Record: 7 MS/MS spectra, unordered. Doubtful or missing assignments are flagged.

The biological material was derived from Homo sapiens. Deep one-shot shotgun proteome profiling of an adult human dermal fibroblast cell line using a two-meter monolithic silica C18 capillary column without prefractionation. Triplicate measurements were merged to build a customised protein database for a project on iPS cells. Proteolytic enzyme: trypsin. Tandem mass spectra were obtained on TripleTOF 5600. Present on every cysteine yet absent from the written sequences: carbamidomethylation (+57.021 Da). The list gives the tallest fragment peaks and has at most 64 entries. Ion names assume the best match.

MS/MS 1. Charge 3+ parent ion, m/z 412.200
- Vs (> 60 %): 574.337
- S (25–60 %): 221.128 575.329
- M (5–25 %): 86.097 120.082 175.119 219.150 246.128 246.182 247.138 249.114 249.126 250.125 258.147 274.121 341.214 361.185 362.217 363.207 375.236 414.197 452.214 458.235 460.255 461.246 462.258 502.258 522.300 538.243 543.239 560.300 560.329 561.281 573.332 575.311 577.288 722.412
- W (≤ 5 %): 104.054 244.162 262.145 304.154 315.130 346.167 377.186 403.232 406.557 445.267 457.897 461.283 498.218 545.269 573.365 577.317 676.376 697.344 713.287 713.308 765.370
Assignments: no assignments
Peptide call: unidentified

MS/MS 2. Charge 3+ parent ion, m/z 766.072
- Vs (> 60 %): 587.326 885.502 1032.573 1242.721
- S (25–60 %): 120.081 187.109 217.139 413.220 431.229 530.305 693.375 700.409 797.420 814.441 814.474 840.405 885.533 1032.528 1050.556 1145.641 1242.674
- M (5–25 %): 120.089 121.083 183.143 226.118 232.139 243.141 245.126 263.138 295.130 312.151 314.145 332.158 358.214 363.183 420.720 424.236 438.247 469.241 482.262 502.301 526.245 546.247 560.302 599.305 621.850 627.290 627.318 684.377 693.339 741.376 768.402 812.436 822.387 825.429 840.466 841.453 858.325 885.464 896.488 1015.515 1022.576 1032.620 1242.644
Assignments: no assignments
Peptide call: unknown

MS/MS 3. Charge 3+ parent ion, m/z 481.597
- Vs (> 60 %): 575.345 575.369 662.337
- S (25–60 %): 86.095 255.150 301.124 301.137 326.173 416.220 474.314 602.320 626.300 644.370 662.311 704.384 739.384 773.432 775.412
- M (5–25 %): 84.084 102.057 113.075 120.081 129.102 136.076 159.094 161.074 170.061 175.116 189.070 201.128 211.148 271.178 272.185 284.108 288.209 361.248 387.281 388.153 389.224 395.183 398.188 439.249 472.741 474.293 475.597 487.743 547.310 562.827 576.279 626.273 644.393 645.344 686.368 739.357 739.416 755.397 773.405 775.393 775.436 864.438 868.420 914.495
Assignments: 175.12 [y1 +R]; 474.29 [y4 +SVI]; 575.35 [y5 +T]; 704.38 [y6 +E]; 301.12 [b2 +YH]; 398.19 [b3 +P]; 626.30 [b5 +ID]; 739.38 [b6 +I]; 868.42 [b7 +E]; 271.18 [y2-NH3]; 686.37 [y6-H2O]; 914.50 [y8-H2O]; 562.83 [y10-H2O++]; 475.60 [parent-H2O+++]; 86.10 [imm(L/I)]; 136.08 [imm(Y)]
Peptide call: YHPIDIETSVIR - likely, 70%

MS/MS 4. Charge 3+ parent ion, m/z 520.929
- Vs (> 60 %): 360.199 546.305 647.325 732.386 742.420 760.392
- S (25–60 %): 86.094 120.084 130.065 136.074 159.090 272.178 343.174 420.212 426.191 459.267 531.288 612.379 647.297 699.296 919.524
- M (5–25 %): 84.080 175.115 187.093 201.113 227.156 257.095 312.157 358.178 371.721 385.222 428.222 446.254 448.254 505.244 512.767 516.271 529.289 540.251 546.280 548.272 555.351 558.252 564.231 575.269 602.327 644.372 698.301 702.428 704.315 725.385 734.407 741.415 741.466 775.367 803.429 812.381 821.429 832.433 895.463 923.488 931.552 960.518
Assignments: no assignments
Peptide call: no peptide assigned

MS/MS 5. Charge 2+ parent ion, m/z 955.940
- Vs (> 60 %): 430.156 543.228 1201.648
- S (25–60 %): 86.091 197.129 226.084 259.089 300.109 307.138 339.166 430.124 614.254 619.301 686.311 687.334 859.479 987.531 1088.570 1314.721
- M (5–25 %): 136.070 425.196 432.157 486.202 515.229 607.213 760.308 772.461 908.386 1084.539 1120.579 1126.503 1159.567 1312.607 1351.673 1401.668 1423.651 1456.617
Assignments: no assignments
Peptide call: none found

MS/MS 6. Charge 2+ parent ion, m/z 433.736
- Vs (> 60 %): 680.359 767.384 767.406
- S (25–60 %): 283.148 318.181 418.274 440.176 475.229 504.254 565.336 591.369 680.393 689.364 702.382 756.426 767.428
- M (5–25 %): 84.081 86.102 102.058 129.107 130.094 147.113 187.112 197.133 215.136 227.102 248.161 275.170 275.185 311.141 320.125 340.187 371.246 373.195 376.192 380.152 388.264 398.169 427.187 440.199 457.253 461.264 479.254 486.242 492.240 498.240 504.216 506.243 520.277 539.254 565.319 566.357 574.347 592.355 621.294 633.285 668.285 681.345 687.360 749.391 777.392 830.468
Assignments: 147.11 [y1 +K]; 248.16 [y2 +T]; 565.34 [y5 +FGL]; 680.36 [y6 +D]; 749.39 [y7-H2O]; 84.08 [imm(K-NH3)]
Peptide call: VSDFGLTK - very likely, 85%

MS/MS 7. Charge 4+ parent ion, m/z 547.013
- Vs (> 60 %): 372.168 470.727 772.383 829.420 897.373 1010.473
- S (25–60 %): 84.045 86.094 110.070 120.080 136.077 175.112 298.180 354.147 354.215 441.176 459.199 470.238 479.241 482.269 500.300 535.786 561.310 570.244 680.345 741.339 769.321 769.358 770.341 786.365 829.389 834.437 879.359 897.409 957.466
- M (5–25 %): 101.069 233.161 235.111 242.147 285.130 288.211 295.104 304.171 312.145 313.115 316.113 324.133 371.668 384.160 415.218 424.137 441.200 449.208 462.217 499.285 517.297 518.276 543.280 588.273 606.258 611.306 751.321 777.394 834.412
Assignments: no assignments
Peptide call: not identified